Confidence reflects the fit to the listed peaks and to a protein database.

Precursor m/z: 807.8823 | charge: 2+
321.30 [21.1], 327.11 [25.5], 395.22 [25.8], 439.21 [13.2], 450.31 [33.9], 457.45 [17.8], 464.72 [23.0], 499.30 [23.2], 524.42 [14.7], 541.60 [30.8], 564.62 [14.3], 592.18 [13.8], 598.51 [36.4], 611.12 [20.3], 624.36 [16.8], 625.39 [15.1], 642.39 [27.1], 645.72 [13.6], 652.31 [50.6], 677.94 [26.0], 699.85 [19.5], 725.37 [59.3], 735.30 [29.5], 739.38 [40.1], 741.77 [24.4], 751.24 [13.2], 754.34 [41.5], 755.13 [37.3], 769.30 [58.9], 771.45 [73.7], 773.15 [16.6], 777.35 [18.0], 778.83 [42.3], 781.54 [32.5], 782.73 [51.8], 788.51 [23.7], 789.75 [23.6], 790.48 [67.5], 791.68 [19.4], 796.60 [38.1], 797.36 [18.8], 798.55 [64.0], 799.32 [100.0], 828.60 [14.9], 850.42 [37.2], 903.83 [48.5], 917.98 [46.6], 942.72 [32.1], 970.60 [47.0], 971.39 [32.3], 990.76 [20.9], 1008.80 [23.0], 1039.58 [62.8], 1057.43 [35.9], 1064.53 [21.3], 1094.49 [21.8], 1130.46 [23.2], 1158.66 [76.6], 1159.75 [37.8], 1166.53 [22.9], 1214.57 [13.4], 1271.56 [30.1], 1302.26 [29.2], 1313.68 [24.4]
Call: QNTITSSSATSSSTSR, very strong, 99%
Modified residues: none | Calculated monoisotopic mass: 1613.7493 Da | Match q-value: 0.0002 | Species: Ceratopteris richardii | Measured neutral mass: 1613.750 Da | Order not fixed by the main ion series: Q1-T3, S13-R16
Matched peaks: 327.11 (b3-NH3) | 439.21 (b4-H2O) | 450.31 (y4) | 457.45 (b4) | 624.36 (y6) | 725.37 (y7) | 796.60 (y8) | 799.32 (precursor-H2O++) | 970.60 (y10) | 1057.43 (y11) | 1158.66 (y12) | 1159.75 (y12 iso1) | 1271.56 (y13)

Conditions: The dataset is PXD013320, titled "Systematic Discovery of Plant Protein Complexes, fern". The sample derives from Ceratopteris richardii. Sample conditions: run type: fraction series; material: frond extract; extract: native extract, size exclusion chromatography. The protease used was trypsin. The mass spectrometer was Orbitrap Fusion. Fragments were measured at unit resolution, so match them within 0.5 m/z.